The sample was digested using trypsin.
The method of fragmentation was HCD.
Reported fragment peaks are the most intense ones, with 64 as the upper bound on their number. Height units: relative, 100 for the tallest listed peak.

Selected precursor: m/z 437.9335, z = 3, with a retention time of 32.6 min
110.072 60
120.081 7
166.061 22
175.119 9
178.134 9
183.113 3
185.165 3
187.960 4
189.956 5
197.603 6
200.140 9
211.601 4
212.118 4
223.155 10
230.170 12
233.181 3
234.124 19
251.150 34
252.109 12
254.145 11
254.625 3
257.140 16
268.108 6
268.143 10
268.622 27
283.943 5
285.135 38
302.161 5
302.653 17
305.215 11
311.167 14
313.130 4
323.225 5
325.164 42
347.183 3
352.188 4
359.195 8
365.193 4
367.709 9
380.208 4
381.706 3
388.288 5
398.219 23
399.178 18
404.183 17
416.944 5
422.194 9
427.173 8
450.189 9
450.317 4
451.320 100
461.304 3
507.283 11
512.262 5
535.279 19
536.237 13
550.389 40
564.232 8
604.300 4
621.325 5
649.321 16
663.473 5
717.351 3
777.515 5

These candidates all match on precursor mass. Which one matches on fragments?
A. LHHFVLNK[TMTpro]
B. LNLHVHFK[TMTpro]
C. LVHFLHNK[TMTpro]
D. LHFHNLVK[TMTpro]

D, LHFHNLVK[TMTpro]. b and y ions matched to peaks: 5 for A, 1 for B, 1 for C and 11 for D.

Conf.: 0.99
What each peak is: 110.072 (imm(H)) | 120.081 (imm(F)) | 223.155 (a2) | 251.150 (b2) | 252.109 (internal-HN) | 257.140 (internal-HF-CO) | 268.143 (b4++) | 285.135 (internal-HF) | 305.215 (tag ion) | 325.164 (b5++) | 365.193 (internal-HNL) | 380.208 (b3-H2O) | 381.706 (b6++) | 398.219 (b3) | 399.178 (internal-FHN) | 422.194 (internal-HFH) | 451.320 (y1) | 507.283 (a4) | 512.262 (internal-FHNL) | 535.279 (b4) | 536.237 (internal-HFHN) | 550.389 (y2) | 621.325 (a5) | 649.321 (b5) | 663.473 (y3) | 777.515 (y4)